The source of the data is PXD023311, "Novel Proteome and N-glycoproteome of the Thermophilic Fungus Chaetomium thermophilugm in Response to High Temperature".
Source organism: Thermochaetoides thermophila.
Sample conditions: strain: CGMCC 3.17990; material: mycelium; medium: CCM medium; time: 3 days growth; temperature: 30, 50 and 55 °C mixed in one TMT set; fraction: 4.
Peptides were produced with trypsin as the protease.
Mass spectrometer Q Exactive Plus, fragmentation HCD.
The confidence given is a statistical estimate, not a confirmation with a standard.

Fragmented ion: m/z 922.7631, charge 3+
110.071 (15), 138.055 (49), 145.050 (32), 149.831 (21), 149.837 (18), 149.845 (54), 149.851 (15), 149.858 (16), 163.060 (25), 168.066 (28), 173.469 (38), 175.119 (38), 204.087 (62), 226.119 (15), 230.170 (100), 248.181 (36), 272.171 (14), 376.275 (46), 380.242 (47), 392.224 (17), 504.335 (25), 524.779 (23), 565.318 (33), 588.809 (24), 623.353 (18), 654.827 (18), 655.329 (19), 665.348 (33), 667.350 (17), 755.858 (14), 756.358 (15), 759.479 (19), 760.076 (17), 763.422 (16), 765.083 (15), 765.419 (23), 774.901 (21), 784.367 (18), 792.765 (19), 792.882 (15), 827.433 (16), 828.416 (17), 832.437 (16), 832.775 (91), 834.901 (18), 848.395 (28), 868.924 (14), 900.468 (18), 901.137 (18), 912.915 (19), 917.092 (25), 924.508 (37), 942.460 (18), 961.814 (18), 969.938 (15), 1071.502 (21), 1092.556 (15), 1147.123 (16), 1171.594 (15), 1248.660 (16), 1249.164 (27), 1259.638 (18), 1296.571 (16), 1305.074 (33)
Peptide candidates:
* [TMT6plex]-K[TMT6plex]GDC[Carbamidomethyl]EQC[Carbamidomethyl]SSGQENYC[Carbamidomethyl]Q[Deamidated]K[TMT6plex] (prob. 0.90)
* [TMT6plex]-K[TMT6plex]GDC[Carbamidomethyl]EQC[Carbamidomethyl]SSGQEN[Deamidated]YC[Carbamidomethyl]QK[TMT6plex] (prob. 0.05)
Same sequence; the site is what is uncertain.
Molecular formula: C103[13C]12H183N28[15N]3O41S3
Calculated monoisotopic mass: 2765.2664 Da
Mass error: +0.4 ppm
Taxon: Chaetomium thermophilum
Order not fixed by the main ion series: K1-D3, C4-E5, C7-S9, C15-Q16
Fragment assignments (top candidate):
y1 376.275
y3 665.348
y4 828.416
y5 942.460
y6 1071.502
b3 759.479
b3(2+) 380.242
b5(2+) 524.779
b6(2+) 588.809
b9(2+) 755.858
b10(2+) 784.367
b11(2+) 848.395
b12(2+) 912.915
b13(2+) 969.938
prec-17(3+) 917.092
cleaved tag 230.170
b9(2+)+i 756.358